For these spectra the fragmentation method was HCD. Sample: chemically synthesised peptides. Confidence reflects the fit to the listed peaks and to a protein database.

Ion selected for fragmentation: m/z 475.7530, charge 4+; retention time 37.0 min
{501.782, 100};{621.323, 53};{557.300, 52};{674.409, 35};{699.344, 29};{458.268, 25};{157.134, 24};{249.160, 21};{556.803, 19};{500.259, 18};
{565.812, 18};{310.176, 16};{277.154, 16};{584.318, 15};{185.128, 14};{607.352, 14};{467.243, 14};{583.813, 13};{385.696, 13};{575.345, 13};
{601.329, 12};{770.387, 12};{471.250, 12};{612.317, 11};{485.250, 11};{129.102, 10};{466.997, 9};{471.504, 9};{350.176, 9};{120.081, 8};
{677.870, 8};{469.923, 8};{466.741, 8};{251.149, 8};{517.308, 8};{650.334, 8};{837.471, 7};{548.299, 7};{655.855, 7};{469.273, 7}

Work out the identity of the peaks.
517.308: y4; 458.268: y8^2; 501.782: y9^2 +S; 565.812: y10^2 +Q; 601.329: y11^2 +A; 251.149: b2 +LH; 485.250: b4 +FS; 584.318: b5 +V; 699.344: b6 +D; 350.176: b6^2; 770.387: b7 +A; 385.696: b7^2; 556.803: y10-H2O^2; 557.300: y10-NH3^2; 650.334: y12-NH3^2; 467.243: b4-H2O; 471.250: prec-H2O^4; 120.081: immonium F; 471.504: prec-H2O^4 iso1

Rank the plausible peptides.
LHFSVDAQSGDLLVKDR
Estimated probability: 99%
Also possible: -

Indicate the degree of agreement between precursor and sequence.
The calculated m/z is 475.7535, so the error is -1.1 ppm.

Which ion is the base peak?
What appears at m/z 501.782 is y9^2, namely the last 9 residues (SGDLLVKDR), charge 2+.